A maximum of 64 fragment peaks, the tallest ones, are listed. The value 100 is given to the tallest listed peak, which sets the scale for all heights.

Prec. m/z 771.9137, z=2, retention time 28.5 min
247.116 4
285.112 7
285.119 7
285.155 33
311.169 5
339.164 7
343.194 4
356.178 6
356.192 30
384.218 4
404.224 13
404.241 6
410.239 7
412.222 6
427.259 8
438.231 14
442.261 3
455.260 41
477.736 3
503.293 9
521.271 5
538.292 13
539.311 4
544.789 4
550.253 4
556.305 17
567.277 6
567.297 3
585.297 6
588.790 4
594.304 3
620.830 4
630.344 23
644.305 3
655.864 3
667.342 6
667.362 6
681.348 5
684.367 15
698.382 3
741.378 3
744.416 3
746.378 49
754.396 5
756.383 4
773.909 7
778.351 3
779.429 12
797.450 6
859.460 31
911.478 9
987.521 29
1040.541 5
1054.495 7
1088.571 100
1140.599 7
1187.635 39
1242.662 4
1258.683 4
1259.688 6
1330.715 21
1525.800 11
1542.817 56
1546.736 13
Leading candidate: VNAAVTQLDQVTQR
Probability: 0.99
Not ruled out: none
Formula: C64H111N21O23
Theoretical neutral mass: 1541.8162 Da
Precursor error: -2.2 ppm
Share of listed intensity explained: 68%
Cleavages seen: 8 of 13
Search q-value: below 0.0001
Protein: Methyl-accepting chemotaxis protein (CCNA_02402, A0A0H3CAJ9)
Protein's organism: Caulobacter vibrioides
Measured neutral mass: 1541.813 Da
Peptide ends: one end was not made by the enzyme
Stretches of unproven order: V1-A3, D9-Q10, T12-R14
Fragment annotation:
y_3: 404.224
y_4: 503.293
y_6: 746.378
y_7: 859.460
y_8: 987.521
y_9: 1088.571
y_9^2: 544.789
y_10: 1187.635
y_11: 1258.683
b_3: 285.155
b_4: 356.192
b_5: 455.260
b_6: 556.305
b_7: 684.367
b_8: 797.450
b_10: 1040.541
y_11-18^2: 620.830
b_4-17: 339.164
b_5-17: 438.231
b_6-18: 538.292
b_7-17: 667.342
prec: 1542.817
int. TQL: 343.194
y_11 isotope: 1259.688

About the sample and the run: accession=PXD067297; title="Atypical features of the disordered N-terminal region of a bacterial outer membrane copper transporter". The analysed material came from Caulobacter vibrioides NA1000. Sample conditions: strain: NA1000; medium: PYE. The protein sample was treated with trypsin for digestion. The mass spectrometer was timsTOF Pro.